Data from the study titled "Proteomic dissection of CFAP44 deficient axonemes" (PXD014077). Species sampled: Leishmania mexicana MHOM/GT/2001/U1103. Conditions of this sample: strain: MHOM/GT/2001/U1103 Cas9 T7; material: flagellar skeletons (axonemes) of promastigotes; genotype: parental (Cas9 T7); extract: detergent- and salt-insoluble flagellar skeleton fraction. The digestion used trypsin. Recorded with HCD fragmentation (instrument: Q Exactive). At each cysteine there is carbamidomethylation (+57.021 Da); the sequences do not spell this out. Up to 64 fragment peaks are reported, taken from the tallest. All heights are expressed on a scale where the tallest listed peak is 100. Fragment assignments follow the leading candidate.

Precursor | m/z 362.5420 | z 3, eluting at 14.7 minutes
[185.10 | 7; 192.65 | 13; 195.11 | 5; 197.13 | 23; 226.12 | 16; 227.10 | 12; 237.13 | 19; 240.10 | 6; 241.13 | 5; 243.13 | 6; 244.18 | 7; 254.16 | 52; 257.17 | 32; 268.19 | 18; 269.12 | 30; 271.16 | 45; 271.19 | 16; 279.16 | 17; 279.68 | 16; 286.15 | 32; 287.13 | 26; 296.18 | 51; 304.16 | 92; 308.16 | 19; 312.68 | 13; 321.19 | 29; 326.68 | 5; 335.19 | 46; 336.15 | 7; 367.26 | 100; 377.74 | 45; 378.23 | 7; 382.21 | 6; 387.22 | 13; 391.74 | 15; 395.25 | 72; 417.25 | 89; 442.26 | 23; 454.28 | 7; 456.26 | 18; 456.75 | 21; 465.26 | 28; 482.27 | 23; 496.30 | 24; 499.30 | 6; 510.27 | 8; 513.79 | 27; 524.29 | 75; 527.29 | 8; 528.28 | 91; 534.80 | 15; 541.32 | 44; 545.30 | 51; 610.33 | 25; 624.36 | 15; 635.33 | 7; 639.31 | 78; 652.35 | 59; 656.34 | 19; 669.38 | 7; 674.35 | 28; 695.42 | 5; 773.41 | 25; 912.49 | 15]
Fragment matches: 304.16 -> y2+, 417.25 -> y3+, 545.30 -> y4+, 674.35 -> y5+, 773.41 -> y6+, 465.26 -> y7++, 541.32 -> b4+, 271.16 -> b4++, 669.38 -> b5+, 335.19 -> b5++, 391.74 -> b6++, 456.26 -> b7++, 286.15 -> y2-H2O+, 287.13 -> y2-NH3+, 527.29 -> y4-H2O+, 528.28 -> y4-NH3+, 656.34 -> y5-H2O+, 912.49 -> y7-NH3+, 456.75 -> y7-NH3++, 296.18 -> b2-NH3+, 395.25 -> b3-NH3+, 524.29 -> b4-NH3+, 652.35 -> b5-NH3+, 326.68 -> b5-NH3++, 243.13 -> int LE
Plausible peptides:
#1 RRVEQLER, highly likely
Formula: C44H80N18O14; Mass error: -5.5 ppm; Bonds covered: 7 of 7; Protein match: Dynein heavy chain (LMXM_33_3880, E9B5I1); Organism: Leishmania mexicana; Precursor neutral mass: 1084.604 Da; Stretches of unproven order: none